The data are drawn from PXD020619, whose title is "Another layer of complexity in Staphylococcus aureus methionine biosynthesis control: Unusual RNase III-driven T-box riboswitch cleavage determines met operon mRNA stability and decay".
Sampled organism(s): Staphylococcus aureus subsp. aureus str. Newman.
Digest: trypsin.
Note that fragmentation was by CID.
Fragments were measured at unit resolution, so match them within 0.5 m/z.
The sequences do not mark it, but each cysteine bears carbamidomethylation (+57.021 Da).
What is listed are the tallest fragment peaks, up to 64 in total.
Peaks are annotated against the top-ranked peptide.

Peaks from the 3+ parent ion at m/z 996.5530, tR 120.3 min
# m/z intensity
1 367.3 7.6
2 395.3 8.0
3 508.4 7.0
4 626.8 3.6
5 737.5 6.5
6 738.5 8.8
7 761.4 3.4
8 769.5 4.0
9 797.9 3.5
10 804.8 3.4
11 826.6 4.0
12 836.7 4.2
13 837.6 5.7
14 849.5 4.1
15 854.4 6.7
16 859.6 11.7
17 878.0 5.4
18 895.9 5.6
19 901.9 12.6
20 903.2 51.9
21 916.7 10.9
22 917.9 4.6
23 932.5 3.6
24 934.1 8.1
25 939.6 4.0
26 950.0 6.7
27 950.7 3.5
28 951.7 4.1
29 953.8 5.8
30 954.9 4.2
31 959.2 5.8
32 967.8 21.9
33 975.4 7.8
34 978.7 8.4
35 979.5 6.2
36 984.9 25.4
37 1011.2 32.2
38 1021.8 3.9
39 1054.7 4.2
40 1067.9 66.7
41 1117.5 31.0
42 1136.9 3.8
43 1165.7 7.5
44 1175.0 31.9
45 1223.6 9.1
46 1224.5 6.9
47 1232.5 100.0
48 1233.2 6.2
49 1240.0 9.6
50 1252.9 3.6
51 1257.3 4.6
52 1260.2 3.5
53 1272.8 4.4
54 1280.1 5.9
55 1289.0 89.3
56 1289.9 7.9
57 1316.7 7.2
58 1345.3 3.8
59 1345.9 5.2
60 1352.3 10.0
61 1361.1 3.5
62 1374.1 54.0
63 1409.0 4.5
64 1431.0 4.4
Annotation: y11 1272.8; y14 2+ +GAH 769.5; y15 2+ +G 797.9; y17 2+ +PL 903.2; y18 2+ +E 967.8; y19 2+ +S 1011.2; y20 2+ +I 1067.9; y21 2+ +V 1117.5; y22 2+ +D 1175.0; y23 2+ +D 1232.5; y24 2+ +I 1289.0; y24 3+ 859.6; y25 2+ +I 1345.3; y26 2+ +G 1374.1; b10 1054.7; b4-NH3 395.3; b5-NH3 508.4; b7-NH3 738.5; b26-H2O 3+ or b26-NH3 3+ 901.9; y23-H2O 2+ or y23-NH3 2+ 1223.6
Matches:
- QLGIIDDVISEPLGGAHK[Label:13C(6)15N(2)]DIEQQALAIK[Label:13C(6)15N(2)] 0.99
Elemental formula: C119[13C]12H219N31[15N]4O43
Calculated monoisotopic mass: 2986.6310 Da
Explained intensity: 67%
Bond coverage: 13 of 27
Source protein: Acetyl-coenzyme A carboxylase carboxyl transferase subunit alpha (accA, A6QHN4)
Protein positions: 253-280
Measured neutral mass: 2986.637 Da
Order not shown by the fragments: Q1-L2, P12-L13, G15-H17, K18-K28